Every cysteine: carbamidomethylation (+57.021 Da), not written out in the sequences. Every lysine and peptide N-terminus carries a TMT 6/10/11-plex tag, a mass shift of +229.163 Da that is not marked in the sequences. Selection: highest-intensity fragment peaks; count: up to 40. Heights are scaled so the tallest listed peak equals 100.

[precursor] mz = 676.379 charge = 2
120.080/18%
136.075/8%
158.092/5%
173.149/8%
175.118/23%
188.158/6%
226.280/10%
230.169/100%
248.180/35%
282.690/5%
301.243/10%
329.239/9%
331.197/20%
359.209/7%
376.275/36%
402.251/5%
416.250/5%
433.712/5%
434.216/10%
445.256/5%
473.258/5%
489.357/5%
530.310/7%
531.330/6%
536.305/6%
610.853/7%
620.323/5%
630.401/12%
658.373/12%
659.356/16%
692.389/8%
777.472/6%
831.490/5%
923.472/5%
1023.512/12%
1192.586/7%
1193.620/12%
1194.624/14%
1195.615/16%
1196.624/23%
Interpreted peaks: intact tag (230.17) | y1+ (175.12) | Imm-F (120.08) | b4+ (630.40) | y9+ (1023.51) | a1+ (301.24) | b1+ (329.24) | b5+ (777.47) | b3+ (531.33) | y1-NH3+ (158.09)
Leading candidate: VTTVFNSAQR - firm, 99%
Modifications: only the fixed ones
Monoisotopic mass: 1350.7459 Da
Explained intensity: 39%
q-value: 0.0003
Observed mass: 1350.743 Da

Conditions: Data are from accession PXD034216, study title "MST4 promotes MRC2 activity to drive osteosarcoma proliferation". The sample was taken from Homo sapiens. The study examines how the kinase MST4 drives osteosarcoma cell proliferation. SaOS-2 osteosarcoma cells overexpressing MST4 were compared with empty-vector control cells (three dish replicates each) by TMT-labelled quantitative proteomics, with follow-up PRM validation and siRNA knockdown of candidate proteins. Conditions of this sample: strain: SaOS-2; material: osteosarcoma cells; tmt mix: MST4 overexpression and empty vector control, three replicates each. enzyme=trypsin. Instrument = Orbitrap Fusion; fragmentation = HCD.